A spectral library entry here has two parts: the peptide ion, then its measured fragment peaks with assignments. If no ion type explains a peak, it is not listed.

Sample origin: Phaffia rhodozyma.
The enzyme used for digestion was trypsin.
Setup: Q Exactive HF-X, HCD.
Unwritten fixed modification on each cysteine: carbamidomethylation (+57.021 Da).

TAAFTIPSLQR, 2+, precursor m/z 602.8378
120.081:8 [immonium F]
145.097:20 [a2]
173.092:39 [b2]
175.119:6 [y1]
185.092:1 [PS internal]
187.144:2 [TI-CO internal]
191.118:5 [AF-CO internal]
215.139:1 [TI internal]
219.113:4 [AF internal]
226.118:3 [b3-H2O]
231.113:3 [FT-H2O internal]
244.129:30 [b3]
249.123:3 [FT internal]
286.151:1 [y2-NH3]
290.150:1 [AAF internal]
298.176:1 [IPS internal]
300.677:3 [y5^2]
302.150:9 [AFT-H2O internal]
320.161:6 [AFT internal]
357.215:1 [y6^2]
363.202:4 [a4]
373.187:3 [b4-H2O]
391.197:3 [b4]
426.235:1 [PSLQ internal]
474.235:8 [b5-H2O]
486.270:1 [y4-NH3]
492.246:2 [b5]
503.294:3 [y4]
582.334:2 [y5-H2O]
583.319:6 [y5-NH3]
587.319:3 [b6-H2O]
600.346:100 [y5]
713.430:19 [y6]
796.467:1 [y7-H2O]
814.477:40 [y7]
943.537:2 [y8-H2O]
961.546:20 [y8]
1014.572:1 [y9-H2O]
1032.583:17 [y9]
How sure: 0.99

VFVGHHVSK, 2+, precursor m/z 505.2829
110.071:8 [immonium H]
120.081:52 [immonium F]
129.102:14 [y1-H2O]
130.086:8 [y1-NH3]
147.113:13 [y1]
216.134:4 [y2-H2O]
219.149:100 [a2]
234.145:19 [y2]
237.134:10 [HV internal]
247.144:56 [b2]
275.125:4 [HH internal]
294.156:4 [VGH internal]
304.168:6 [y5^2]
332.146:8 [GHH internal]
332.680:7 [y6^2]
333.212:6 [y3]
382.214:19 [y7^2]
431.214:23 [VGHH internal]
446.742:4 [y8-H2O^2]
455.748:22 [y8^2]
470.272:22 [y4]
496.279:4 [parent-H2O^2]
607.331:10 [y5]
649.356:6 [a6]
664.352:45 [y6]
677.352:12 [b6]
745.411:6 [y7-H2O]
763.420:53 [y7]
776.421:4 [b7]
910.489:15 [y8]
How sure: 0.99

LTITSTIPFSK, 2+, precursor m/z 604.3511
120.081:7 [immonium F]
129.102:7 [y1-H2O]
147.113:4 [y1]
187.144:100 [a2]
197.128:15 [b2-H2O]
215.139:56 [b2]
217.133:4 [PF-CO internal]
234.145:10 [y2]
245.129:5 [PF internal]
310.212:10 [b3-H2O]
316.186:4 [TIT internal]
332.161:5 [PFS internal]
381.213:4 [y3]
460.255:5 [y4-H2O]
478.266:86 [y4]
591.350:5 [y5]
692.399:6 [y6]
779.430:23 [y7]
880.478:35 [y8]
993.563:15 [y9]
How sure: 0.99

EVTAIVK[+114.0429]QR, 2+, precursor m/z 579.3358
145.097:8 [TA-CO internal]
155.081:10 [TA-H2O internal]
173.092:18 [TA internal]
175.119:20 [y1]
201.123:72 [a2]
211.107:10 [b2-H2O]
229.118:22 [b2]
286.176:27 [TAI internal]
303.177:17 [y2]
312.155:30 [b3-H2O]
330.166:9 [b3]
379.237:7 [y5^2]
383.192:32 [b4-H2O]
401.202:17 [b4]
496.275:5 [b5-H2O]
545.315:47 [y3]
644.383:100 [y4]
757.468:54 [y5]
828.504:40 [y6]
929.552:61 [y7]
How sure: 0.99

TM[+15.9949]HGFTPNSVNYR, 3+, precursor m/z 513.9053
110.072:45 [immonium H]
120.081:25 [immonium F]
136.076:29 [immonium Y]
175.119:34 [y1]
195.088:20 [HG internal]
212.103:35 [PN internal]
278.112:10 [NY internal]
322.152:10 [b3-CH4SO]
338.183:12 [y2]
385.667:12 [b7-H2O^2]
386.149:9 [b3]
416.209:16 [y7-H2O^2]
416.701:19 [y7-NH3^2]
425.219:19 [y7^2]
435.199:16 [y3-NH3]
443.169:10 [b4]
452.225:100 [y3]
551.294:42 [y4]
562.243:11 [a5]
590.239:26 [b5]
627.287:9 [b6-CH4SO]
638.327:87 [y5]
673.275:30 [b6-H2O]
691.287:24 [b6]
735.343:21 [y6-NH3]
752.369:61 [y6]
832.395:21 [y7-NH3]
849.420:30 [y7]
How sure: 0.99